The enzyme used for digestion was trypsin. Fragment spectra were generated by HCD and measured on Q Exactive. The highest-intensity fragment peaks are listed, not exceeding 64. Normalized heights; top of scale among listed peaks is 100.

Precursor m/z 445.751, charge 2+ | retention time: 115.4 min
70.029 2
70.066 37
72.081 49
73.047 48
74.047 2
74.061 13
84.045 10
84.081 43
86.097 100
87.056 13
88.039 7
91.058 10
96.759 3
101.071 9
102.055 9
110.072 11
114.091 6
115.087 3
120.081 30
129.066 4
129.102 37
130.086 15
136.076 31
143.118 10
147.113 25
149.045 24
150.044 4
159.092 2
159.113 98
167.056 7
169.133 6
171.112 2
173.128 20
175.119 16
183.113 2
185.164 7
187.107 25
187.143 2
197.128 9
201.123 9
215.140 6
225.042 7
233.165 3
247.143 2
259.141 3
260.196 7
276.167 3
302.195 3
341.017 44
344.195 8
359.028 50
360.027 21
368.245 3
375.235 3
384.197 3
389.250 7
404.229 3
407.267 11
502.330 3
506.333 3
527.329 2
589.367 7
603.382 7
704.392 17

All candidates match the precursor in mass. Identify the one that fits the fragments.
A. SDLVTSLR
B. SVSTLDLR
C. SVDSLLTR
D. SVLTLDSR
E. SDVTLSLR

C; SVDSLLTR. Match counts for b and y ions: 2 for A, 3 for B, 7 for C, 3 for D and 3 for E.

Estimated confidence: almost certain
Matched peaks: {"y1 +R": 175.119, "y2 +T": 276.167, "y3 +L": 389.250, "y4 +L": 502.330, "y5 +S": 589.367, "y6 +D": 704.392, "b2 +SV": 187.107, "y2-NH3": 259.141, "a2": 159.113, "imm(V)": 72.081, "imm(T)": 74.061, "imm(L/I)": 86.097, "imm(D)": 88.039}